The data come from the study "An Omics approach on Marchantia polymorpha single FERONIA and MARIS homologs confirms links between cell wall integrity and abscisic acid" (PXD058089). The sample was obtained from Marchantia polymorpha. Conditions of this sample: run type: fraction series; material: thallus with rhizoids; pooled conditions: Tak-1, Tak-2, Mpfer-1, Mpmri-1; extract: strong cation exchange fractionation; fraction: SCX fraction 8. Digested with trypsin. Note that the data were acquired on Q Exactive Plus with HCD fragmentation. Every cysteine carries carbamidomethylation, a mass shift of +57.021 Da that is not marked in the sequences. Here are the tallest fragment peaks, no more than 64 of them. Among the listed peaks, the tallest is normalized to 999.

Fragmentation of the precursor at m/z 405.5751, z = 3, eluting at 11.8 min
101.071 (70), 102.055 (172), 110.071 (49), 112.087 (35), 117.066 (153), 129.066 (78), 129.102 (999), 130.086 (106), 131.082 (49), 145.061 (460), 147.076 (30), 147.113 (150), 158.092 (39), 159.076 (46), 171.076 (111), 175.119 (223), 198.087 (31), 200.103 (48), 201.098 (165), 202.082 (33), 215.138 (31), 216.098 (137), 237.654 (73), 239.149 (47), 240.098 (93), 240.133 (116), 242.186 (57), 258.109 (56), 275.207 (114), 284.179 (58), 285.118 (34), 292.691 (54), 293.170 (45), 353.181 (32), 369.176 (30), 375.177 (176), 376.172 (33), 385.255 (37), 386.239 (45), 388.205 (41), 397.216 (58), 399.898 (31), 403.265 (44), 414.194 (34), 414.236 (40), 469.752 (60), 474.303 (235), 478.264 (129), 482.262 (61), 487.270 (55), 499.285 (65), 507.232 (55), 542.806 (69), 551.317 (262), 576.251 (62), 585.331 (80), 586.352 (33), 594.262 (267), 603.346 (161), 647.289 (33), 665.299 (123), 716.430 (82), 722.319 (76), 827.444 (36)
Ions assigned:
101.071  imm. Q
102.055  imm. E
129.102  y1-18
130.086  y1-17
147.113  y1
237.654  y4(2+)
242.186  b2
275.207  y2
293.170  y5-18(2+)
385.255  y3-18
386.239  y3-17
399.898  p-17(3+)
403.265  y3
414.236  y7-17(2+)
474.303  y4
478.264  y8-18(2+)
482.262  b4-17
487.270  y8(2+)
499.285  b4
542.806  y9-17(2+)
551.317  y9(2+)
585.331  y5-18
603.346  y5
716.430  y6
Rank 1: LKEQLEAQKK, almost certain, 99%
Elemental formula: C53H95N15O17
Calculated monoisotopic mass: 1213.7030 Da
Share of listed intensity explained: 49%
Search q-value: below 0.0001
Order not fixed by the main ion series: E3-Q4